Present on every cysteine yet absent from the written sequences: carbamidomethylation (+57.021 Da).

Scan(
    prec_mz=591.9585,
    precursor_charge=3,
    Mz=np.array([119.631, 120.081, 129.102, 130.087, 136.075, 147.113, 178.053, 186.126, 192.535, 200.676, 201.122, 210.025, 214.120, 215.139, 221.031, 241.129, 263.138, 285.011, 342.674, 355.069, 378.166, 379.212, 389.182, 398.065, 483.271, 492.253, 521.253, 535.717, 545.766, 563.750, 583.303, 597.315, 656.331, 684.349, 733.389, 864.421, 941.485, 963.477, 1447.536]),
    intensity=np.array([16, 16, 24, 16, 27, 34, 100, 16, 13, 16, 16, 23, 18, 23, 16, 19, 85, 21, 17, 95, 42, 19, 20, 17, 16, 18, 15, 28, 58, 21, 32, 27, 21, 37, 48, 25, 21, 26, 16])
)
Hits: {"TRPGANSPEMWSEAIK": "90%"}
Modifications: none
Molecular formula: C76H120N22O25S
Monoisotopic mass: 1772.8516 Da
Error: +1.2 ppm
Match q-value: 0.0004
Precursor neutral mass: 1772.854 Da
Cleavage: one end was not made by the enzyme
Residues the ladder does not order: T1-A5, P8-E9, W11-I15
Fragment matches:
m/z 129.102: y1-H2O
m/z 130.087: y1-NH3
m/z 147.113: y1
m/z 241.129: b2-NH3
m/z 342.674: b7++
m/z 483.271: b5
m/z 521.253: b10++
m/z 545.766: y9++
m/z 597.315: b6
m/z 684.349: b7
m/z 733.389: y6
m/z 864.421: y7

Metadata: Source species: Homo sapiens. Experimental condition: strain: HEK293T; material: cell lysate immunoprecipitate; genotype: overexpression of tagged ZMYND8, ubiquitin and SPOP. Cleavage enzyme: trypsin. Spectrometer: LTQ Orbitrap Elite. Fragments with a clear isotope pattern were recalculated as singly charged ions.